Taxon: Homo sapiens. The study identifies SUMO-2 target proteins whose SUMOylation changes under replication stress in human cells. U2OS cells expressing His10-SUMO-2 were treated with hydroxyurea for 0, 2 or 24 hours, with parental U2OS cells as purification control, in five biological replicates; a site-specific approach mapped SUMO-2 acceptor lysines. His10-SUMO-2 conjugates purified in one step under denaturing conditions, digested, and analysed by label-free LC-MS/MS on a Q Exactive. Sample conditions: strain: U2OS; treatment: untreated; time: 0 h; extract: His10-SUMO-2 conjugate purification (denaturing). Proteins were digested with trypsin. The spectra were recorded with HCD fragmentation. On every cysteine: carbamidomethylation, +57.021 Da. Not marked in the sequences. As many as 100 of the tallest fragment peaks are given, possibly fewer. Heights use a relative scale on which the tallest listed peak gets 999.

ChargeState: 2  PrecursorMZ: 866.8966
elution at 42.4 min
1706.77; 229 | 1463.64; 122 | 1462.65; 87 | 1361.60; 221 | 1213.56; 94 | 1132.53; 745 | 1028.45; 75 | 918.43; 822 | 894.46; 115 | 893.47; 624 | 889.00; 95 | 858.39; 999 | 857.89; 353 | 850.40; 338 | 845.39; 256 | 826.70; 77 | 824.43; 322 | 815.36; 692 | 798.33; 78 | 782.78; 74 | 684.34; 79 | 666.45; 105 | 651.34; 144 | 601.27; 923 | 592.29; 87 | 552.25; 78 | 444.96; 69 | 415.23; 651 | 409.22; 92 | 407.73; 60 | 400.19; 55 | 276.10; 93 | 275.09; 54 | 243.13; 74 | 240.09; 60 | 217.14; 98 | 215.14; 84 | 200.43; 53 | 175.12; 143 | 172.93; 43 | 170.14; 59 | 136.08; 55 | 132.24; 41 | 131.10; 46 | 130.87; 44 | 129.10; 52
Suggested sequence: NRTNDVDFSTSSFSR
Probability: 99%
Theoretical neutral mass: 1731.7812 Da
Error: -1.5 ppm
Protein match: Zinc finger MYM-type protein 2 (ZMYM2, Q9UBW7)
Residues: 148-162
Order taken from the database: N1-R2, N4-D5, V6-D7, F8-S9, T10-S12, F13-S14
Labelled peaks: 858.39 -> precursor-NH3(2+), 601.27 -> b5, 918.43 -> y8, 1132.53 -> y10, 815.36 -> b7, 857.89 -> precursor-H2O(2+), 1361.60 -> y12, 175.12 -> y1, 409.22 -> y3, 1462.65 -> y13, 684.34 -> y6, 798.33 -> b7-NH3